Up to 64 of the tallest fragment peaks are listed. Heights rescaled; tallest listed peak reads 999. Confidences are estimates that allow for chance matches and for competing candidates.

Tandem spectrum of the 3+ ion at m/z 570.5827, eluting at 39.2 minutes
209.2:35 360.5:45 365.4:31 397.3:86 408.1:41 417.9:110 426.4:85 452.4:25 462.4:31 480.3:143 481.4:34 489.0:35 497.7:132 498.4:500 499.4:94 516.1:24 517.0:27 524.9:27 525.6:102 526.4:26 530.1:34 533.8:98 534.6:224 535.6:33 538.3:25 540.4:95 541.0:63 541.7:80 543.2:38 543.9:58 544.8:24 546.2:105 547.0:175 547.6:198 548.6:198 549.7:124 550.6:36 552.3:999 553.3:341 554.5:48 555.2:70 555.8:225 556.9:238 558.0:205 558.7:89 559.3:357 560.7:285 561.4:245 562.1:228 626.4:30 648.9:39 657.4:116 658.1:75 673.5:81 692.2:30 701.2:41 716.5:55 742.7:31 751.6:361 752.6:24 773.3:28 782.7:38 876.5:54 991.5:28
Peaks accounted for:
  751.6 y12 2+
  560.7 y9 2+
  547.0 y13 3+
  497.7 b8 2+
  657.4 b11 2+
  417.9 b7 2+
  397.3 y3
  673.5 y11 2+
  716.5 y6
  876.5 y7
  209.2 b2
  462.4 b4
  365.4 b3
  991.5 y8
Candidate: AHRPEQDC[Carbamidomethyl]FGDSYK
Match probability: 0.99
Modified residues: carbamidomethylation on C8
Error: -0.1 ppm
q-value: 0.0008
Source protein: 3',5'-cyclic-nucleotide phosphodiesterase 2 (PDE2, P06776)
Protein positions: 434-447
Protein's organism: Saccharomyces cerevisiae
Precursor neutral mass: 1708.726 Da
Residues whose order the peaks leave open: F9-D11, S12-K14

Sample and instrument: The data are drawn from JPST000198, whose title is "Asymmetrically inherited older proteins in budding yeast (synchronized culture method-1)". The sample under study is from Saccharomyces cerevisiae. The study looks for older proteins that are asymmetrically kept by budding yeast mother cells during division. Cells were synchronized in G1 with alpha-factor mating pheromone, then grown through one cycle while newly made proteins were labelled with a stable isotope amino acid. Mother and daughter cells were then separated and analysed in three datasets, each split into fractions. Sample conditions: material: mother cells; treatment: alpha-factor synchronization; time: one cell cycle after G1 release; fraction: fraction 9. Enzyme used for proteolysis: trypsin. Instrument of acquisition: LTQ Orbitrap. Fragment m/z values are accurate only to about 0.5.